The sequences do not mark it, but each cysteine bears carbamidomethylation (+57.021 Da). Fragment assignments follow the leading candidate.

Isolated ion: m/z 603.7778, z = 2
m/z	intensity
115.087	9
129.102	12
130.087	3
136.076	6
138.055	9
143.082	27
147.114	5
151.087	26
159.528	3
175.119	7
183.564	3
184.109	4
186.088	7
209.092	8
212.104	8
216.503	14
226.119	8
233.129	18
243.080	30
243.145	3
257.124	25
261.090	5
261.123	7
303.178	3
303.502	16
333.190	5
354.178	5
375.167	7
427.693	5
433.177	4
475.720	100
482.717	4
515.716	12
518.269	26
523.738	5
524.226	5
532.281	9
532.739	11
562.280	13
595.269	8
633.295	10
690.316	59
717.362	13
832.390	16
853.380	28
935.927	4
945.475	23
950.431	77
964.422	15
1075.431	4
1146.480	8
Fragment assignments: 115.087 a2+ | 136.076 Y immonium | 143.082 b2+ | 175.119 y1+ | 184.109 internal-NP-CO | 186.088 internal-AN | 212.104 internal-NP | 233.129 internal-PY-CO | 257.124 b3+ | 261.123 internal-PY | 333.190 y3+ | 354.178 b4+ | 375.167 internal-NPY | 475.720 y9++ | 518.269 y5+ | 523.738 y10-H2O++ | 524.226 y10-NH3++ | 532.739 y10++ | 595.269 precursor-NH3++ | 633.295 y6+ | 690.316 y7+ | 853.380 y8+ | 950.431 y9+
Likeliest peptide: AANPYGDGQASR, 0.99
Modifications: none
Formula: C49H75N17O19
Theoretical neutral mass: 1205.5425 Da
Intensity explained: 62%
Backbone bonds with an ion: 8 of 11
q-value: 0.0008
Order not fixed by the main ion series: G8-Q9, A10-S11

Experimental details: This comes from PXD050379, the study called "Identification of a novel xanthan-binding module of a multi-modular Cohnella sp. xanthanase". Source organism: Cohnella sp. Experimental condition: strain: 56 VKM B-36720; genome: JAZDQE000000000; material: culture supernatant (secretome); extract: in-gel tryptic digest. The proteins were cleaved with trypsin. Precursors were fragmented using HCD; instrument: Q Exactive HF.